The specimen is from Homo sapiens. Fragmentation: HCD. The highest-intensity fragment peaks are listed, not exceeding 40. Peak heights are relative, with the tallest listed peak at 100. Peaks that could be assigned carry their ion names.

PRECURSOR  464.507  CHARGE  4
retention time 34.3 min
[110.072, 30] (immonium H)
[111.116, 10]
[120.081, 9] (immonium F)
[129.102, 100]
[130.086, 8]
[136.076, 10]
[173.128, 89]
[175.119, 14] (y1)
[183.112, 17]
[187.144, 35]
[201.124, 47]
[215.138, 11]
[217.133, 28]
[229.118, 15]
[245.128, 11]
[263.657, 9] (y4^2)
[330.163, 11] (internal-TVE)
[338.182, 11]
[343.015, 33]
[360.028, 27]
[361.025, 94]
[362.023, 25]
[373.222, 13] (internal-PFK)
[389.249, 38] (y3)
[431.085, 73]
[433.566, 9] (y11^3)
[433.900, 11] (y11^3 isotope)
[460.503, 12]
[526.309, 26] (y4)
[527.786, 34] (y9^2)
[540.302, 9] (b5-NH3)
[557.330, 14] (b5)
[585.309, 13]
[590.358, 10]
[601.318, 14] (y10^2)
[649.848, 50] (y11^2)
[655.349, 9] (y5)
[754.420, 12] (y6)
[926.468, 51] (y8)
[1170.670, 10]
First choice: KTVEVPFKGDVEHTIR [0.99]
Protein: GMP reductase 2 (GMPR2, Q9P2T1); Species: Homo sapiens; Neutral mass: 1853.999 Da; Order taken from the database: K1-V5, G9-D10, T14-I15